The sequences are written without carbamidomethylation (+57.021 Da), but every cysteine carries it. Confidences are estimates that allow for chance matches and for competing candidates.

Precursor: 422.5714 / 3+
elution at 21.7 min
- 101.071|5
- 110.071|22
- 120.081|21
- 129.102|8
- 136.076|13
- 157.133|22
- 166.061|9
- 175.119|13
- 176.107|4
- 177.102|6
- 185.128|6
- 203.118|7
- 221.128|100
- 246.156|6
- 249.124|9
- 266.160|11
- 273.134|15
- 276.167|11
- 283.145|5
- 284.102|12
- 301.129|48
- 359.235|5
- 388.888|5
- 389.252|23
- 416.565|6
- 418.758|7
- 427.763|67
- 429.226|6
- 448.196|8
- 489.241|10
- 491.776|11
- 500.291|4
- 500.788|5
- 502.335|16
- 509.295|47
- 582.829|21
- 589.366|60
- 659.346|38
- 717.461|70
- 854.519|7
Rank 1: TFYHKSLLTR (very strong, 99%)
Molecular formula: C59H92N16O15; Intensity explained: 81%; Backbone bonds with an ion: 9 of 9; Precursor neutral mass: 1264.692 Da; Order taken from the database: none
Fragment annotation: {"175.119": "y1 +R", "276.167": "y2 +T", "389.252": "y3 +L", "502.335": "y4 +L", "589.366": "y5 +S", "717.461": "y6 +K", "359.235": "y6^2", "854.519": "y7 +H", "427.763": "y7^2", "509.295": "y8^2 +Y", "582.829": "y9^2 +F", "388.888": "y9^3", "249.124": "b2 +TF", "418.758": "y7-H2O^2", "500.291": "y8-H2O^2", "500.788": "y8-NH3^2", "221.128": "a2", "416.565": "p-H2O^3", "266.160": "int HK", "273.134": "int YH-CO", "301.129": "int YH", "429.226": "int YHK", "448.196": "int FYH", "110.071": "immonium H", "120.081": "immonium F", "136.076": "immonium Y"}

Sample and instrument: Data were collected with HCD fragmentation on Orbitrap Fusion ETD. Origin: chemical peptide synthesis.